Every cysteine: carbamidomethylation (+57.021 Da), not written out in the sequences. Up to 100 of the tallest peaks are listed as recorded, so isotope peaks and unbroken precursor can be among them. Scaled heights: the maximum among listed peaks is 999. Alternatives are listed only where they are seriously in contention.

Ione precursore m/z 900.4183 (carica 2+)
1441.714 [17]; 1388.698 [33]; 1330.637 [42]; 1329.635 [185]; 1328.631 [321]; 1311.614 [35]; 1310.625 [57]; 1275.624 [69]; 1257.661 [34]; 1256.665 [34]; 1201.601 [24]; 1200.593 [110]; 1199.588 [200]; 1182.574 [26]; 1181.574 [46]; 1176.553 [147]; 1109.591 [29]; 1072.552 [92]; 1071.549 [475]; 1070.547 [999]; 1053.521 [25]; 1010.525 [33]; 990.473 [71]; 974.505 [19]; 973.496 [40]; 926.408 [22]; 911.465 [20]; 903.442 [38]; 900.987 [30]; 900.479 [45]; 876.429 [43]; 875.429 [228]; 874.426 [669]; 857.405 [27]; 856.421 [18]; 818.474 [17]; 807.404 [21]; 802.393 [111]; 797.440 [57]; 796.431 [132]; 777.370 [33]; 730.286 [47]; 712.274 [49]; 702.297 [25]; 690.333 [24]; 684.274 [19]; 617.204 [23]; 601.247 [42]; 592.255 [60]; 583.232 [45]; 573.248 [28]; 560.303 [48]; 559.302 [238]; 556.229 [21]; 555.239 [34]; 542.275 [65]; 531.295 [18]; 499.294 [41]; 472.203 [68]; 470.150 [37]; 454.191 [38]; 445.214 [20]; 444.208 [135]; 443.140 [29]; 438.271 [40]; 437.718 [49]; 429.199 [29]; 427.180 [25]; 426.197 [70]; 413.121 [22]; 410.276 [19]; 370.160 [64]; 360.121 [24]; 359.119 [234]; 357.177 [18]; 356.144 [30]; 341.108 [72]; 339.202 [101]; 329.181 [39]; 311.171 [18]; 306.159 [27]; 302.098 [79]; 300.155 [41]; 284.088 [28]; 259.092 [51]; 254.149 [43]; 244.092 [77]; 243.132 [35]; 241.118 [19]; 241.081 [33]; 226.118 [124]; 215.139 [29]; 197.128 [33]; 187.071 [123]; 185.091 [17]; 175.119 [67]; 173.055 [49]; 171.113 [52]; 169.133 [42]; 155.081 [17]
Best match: DGEGIEEPVPSMPGVMR (99%)
PTMs: none
Intensity explained: 77%
Cleavages seen: 12 of 16
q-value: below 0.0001
Source protein: Delta-aminolevulinic acid dehydratase (hemB, Q5LRP9)
Residues: 44-60
Neutral mass: 1798.822 Da
Residues the ladder does not order: D1-G2, S11-M12, P13-V15
Fragment matches: 175.119 y1, 306.159 y2, 559.302 y5, 777.370 y7, 874.426 y8, 437.718 y8^2, 973.496 y9, 1070.547 y10, 1199.588 y11, 1328.631 y12, 1441.714 y13, 173.055 b2, 302.098 b3, 359.119 b4, 472.203 b5, 601.247 b6, 730.286 b7, 926.408 b9, 542.275 y5-NH3, 856.421 y8-H2O, 857.405 y8-NH3, 429.199 y8-NH3^2, 1053.521 y10-NH3, 1181.574 y11-H2O, 1310.625 y12-H2O, 284.088 b3-H2O, 341.108 b4-H2O, 454.191 b5-H2O, 583.232 b6-H2O, 712.274 b7-H2O, 444.208 a5, 573.248 a6, 702.297 a7, 155.081 PG internal, 169.133 PV-CO internal, 171.113 GI internal, 185.091 PS internal, 187.071 GE internal, 197.128 PV internal, 215.139 IE-CO internal, 241.081 EE-H2O internal, 243.132 IE internal, 244.092 GEG internal, 254.149 PGV internal, 259.092 EE internal, 300.155 EGI internal, 356.144 EEP internal, 357.177 GEGI internal, 360.121 b4 M+1, 445.214 a5 M+1, 560.303 y5 M+1, 875.429 y8 M+1, 876.429 y8 M+2, 974.505 y9 M+1, 1071.549 y10 M+1, 1072.552 y10 M+2, 1182.574 y11-H2O M+1, 1200.593 y11 M+1, 1201.601 y11 M+2, 1329.635 y12 M+1, 1330.637 y12 M+2
Likely interfering peptide: KITSLFVVDPAEPGVAR, charge 2, m/z 900.00; its peaks: 499.294 y5, 796.431 y8, 1010.525 y10, 1109.591 y11, 1256.665 y12

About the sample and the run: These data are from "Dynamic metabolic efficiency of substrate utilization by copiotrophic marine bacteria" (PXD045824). Organisms in this study: Alteromonas macleodii and Ruegeria pomeroyi DSS-3. The proteins underwent trypsin digestion. The peptides were measured on Orbitrap Fusion.